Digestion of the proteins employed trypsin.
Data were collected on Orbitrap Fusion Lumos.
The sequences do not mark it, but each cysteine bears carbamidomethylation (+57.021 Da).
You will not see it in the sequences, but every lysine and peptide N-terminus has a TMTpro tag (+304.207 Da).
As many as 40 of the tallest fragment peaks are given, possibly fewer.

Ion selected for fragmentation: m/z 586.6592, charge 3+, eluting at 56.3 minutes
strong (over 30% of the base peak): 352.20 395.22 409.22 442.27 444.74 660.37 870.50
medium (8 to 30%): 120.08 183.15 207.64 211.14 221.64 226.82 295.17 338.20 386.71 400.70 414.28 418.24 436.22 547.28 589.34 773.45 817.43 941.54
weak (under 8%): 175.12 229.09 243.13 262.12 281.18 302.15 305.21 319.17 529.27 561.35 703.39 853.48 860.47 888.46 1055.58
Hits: {"HFNNAPIIEVSGR": 0.99}
PTMs: only the fixed ones; Chemical formula: C72[13C]7H125N21[15N]2O22; Monoisotopic mass: 1756.9545 Da; Precursor mass error: +0.7 ppm; Matched intensity: 88%; Bond coverage: 11 of 12
Marked peaks: 120.08 (imm F), 175.12 (y1), 183.15 (internal PI-CO), 211.14 (internal PI), 221.64 (b1^2+), 229.09 (internal NN), 243.13 (internal IE), 262.12 (internal FN), 295.17 (b2^2+), 302.15 (y3-NH3), 305.21 (cleaved tag), 319.17 (y3), 352.20 (b3^2+), 400.70 (b4-NH3^2+), 409.22 (b4^2+), 414.28 (a1), 418.24 (y4), 436.22 (b5-NH3^2+), 442.27 (b1), 444.74 (b5^2+), 529.27 (y5-H2O), 547.28 (y5), 561.35 (a2), 589.34 (b2), 660.37 (y6), 703.39 (b3), 773.45 (y7), 817.43 (b4), 853.48 (y8-NH3), 860.47 (a5), 870.50 (y8), 888.46 (b5), 941.54 (y9), 1055.58 (y10)